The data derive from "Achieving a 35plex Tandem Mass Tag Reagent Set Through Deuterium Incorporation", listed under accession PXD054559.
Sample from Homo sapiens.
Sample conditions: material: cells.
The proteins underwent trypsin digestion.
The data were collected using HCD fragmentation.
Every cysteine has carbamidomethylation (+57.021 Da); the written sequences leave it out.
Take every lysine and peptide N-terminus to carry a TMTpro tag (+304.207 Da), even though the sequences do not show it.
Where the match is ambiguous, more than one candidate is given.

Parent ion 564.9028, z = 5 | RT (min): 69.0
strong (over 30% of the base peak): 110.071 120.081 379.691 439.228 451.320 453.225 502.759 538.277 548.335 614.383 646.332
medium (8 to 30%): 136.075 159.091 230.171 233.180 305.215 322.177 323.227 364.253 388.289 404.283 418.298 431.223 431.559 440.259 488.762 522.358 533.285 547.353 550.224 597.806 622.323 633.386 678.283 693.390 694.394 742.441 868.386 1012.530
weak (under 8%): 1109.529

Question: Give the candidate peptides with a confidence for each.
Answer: SHNDFVAILDLPEGEHQYK, secure

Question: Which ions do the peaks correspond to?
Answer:
  379.691 b4²⁺
  538.277 b7²⁺
  453.225 b5²⁺
  451.320 y1
  502.759 b6²⁺
  646.332 y8²⁺
  120.081 imm. F
  110.071 imm. H
  614.383 y2
  305.215 tag ion
  742.441 y3
  533.285 y6²⁺
  364.253 a1
  597.806 y7²⁺
  550.224 PEGEH internal
  431.559 y8³⁺ M+1
  431.223 y8³⁺
  136.075 imm. Y
  322.177 b3²⁺
  678.283 PEGEHQ internal

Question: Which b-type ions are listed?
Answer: b3, b4, b5, b6 and b7.

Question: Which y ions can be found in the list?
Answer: y1, y2, y3, y6, y7 and y8.

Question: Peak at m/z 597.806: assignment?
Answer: The ion at m/z 597.806 is y7²⁺, corresponding to the last 7 residues (EGEHQYK), charge 2+.